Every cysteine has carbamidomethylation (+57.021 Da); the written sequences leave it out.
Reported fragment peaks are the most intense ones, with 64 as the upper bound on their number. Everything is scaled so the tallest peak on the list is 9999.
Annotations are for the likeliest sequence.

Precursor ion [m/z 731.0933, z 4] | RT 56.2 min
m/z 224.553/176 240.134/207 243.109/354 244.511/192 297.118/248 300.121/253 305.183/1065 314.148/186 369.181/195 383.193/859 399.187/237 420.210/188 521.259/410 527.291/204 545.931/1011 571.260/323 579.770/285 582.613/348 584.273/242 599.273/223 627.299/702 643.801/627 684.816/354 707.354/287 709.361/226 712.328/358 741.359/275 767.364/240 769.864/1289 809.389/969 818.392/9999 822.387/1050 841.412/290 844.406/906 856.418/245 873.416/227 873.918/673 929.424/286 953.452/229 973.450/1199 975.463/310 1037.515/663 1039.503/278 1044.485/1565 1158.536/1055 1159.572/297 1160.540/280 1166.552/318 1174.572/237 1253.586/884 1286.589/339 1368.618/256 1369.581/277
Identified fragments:
int. NQ: 243.109
b3-H2O: 300.121
y3: 305.183
int. ANQ: 314.148
int. PGLD: 383.193
int. PTAE: 399.187
y4: 420.210
y5: 521.259
y16(3+): 545.931
b11-NH3(2+): 571.260
b11(2+): 579.770
int. PTAEAN: 584.273
int. PGLDSE: 599.273
y12(2+): 627.299
b12(2+): 643.801
y13(2+): 684.816
y7: 707.354
b14-NH3(2+): 712.328
y14(2+): 741.359
y15(2+): 769.864
y16-H2O(2+): 809.389
y16(2+): 818.392
y8: 822.387
b8: 844.406
y17-H2O(2+): 873.416
b9: 973.450
y10: 1037.515
b10: 1044.485
b11: 1158.536
y11: 1166.552
y12: 1253.586
b12: 1286.589
y13: 1368.618
Best candidate: TSEEKPTAEANQPGLDSESKDSVTDSAK
Reliability: 99%
Other contenders: none close
PTMs: none; Bonds covered: 16 of 27; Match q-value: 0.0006; Neutral mass: 2920.344 Da

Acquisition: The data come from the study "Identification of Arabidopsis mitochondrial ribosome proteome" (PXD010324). Sample organism: Arabidopsis thaliana. Conditions of this sample: material: purified mitochondria from flowers; dose: 100 mM KCl. The protein sample was treated with trypsin for digestion. Instrument used: Q Exactive.